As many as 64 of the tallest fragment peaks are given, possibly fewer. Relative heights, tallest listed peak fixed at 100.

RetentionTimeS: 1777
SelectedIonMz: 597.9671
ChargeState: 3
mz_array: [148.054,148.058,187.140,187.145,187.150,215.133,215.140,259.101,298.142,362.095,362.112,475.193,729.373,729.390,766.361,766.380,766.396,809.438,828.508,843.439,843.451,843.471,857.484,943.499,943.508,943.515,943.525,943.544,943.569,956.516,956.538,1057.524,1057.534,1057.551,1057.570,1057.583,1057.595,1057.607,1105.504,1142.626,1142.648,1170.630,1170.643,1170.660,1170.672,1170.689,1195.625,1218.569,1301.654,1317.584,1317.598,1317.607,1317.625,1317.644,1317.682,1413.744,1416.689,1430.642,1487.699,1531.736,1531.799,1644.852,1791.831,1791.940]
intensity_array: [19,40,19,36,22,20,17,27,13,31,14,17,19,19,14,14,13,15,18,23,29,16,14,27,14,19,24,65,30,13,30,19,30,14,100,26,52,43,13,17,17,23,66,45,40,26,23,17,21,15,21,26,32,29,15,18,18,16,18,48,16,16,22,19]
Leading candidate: TIVLRGSTDNLMDDIE - 99%
Mods: none | Elemental formula: C74H126N20O29S | Matched intensity: 28% | Protein: T-complex protein 1 subunit theta (CCT8, P50990) | Taxon: Homo sapiens
Annotated peaks: 148.058: y1+; 215.140: b2+; 828.508: b8+; 943.525: b9+; 1057.570: b10+; 1170.643: b11+; 1301.654: b12+; 1416.689: b13+; 1531.736: b14+; 766.380: b14++; 1644.852: b15+; 187.145: a2+; 1142.648: a11+; 475.193: internal-LMDD

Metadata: This one is from Homo sapiens. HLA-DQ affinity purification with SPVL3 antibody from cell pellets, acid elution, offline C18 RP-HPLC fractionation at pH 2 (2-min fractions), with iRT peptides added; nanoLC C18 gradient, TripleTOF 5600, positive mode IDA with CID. Experimental condition: run type: fraction series; strain: IHW09063; material: HLA-homozygous B lymphoblastoid cells; medium: RPMI with 15% fetal bovine serum and sodium pyruvate; extract: HLA-DQ-bound peptides (SPVL3 antibody affinity eluate); fraction: RP-HPLC fraction 23. The peptides were measured without protease digestion. What were the spectra measured on? TripleTOF 5600.